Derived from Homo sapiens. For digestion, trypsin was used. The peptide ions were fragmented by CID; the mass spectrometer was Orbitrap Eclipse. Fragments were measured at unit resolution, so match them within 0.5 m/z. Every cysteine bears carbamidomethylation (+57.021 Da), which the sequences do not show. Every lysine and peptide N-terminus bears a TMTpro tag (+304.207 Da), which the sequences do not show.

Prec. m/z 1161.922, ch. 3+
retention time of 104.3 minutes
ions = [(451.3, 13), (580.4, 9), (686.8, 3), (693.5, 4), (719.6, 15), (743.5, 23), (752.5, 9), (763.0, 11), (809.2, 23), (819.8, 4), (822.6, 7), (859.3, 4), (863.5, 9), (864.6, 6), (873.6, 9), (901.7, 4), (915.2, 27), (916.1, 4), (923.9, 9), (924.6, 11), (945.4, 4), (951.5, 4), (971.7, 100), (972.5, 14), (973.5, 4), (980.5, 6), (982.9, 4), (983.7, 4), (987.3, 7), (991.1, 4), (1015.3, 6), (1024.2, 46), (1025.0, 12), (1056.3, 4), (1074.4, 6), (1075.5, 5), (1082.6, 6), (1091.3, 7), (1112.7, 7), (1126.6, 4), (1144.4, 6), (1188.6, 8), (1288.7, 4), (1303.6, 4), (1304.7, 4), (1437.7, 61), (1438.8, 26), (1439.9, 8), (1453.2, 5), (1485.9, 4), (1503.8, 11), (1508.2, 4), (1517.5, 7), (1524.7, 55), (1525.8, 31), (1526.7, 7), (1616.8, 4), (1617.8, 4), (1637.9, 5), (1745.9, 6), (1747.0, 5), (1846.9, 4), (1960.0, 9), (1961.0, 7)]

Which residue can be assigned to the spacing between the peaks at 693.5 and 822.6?
The step is 129.1; glutamate (E) has residue mass 129.0 and matches it.

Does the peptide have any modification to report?
None.

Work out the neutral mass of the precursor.
The value is 3482.744 Da, the product of (m/z − 1.00728) and 3.

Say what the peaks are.
451.3 (y1), 580.4 (y2), 693.5 (y3), 822.6 (y4), 951.5 (y5), 1082.6 (y6), 1437.7 (y9), 719.6 (y9++), 1524.7 (y10), 763.0 (y10++), 1637.9 (y11), 991.1 (y14++), 1091.3 (y16++), 863.5 (b5), 1188.6 (b8), 1303.6 (b9), 1503.8 (b11), 752.5 (b11++), 1616.8 (b12), 809.2 (b12++), 1745.9 (b13), 873.6 (b13++), 1846.9 (b14), 923.9 (b14++), 1960.0 (b15), 980.5 (b15++), 1024.2 (b16++), 915.2 (b14-H2O++), 971.7 (b15-H2O++), 1508.2 (b24-H2O++), 1304.7 (b9 isotope), 1438.8 (y9 isotope), 1525.8 (y10 isotope), 1617.8 (b12 isotope), 1747.0 (b13 isotope), 1961.0 (b15 isotope)

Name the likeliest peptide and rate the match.
QVSEDPDIDSLLETLSPEEMEELEK
Probability correct: 99%
Close rivals: -

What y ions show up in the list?
y1, y2, y3, y4, y5, y6, y9, y10, y11, y14 and y16.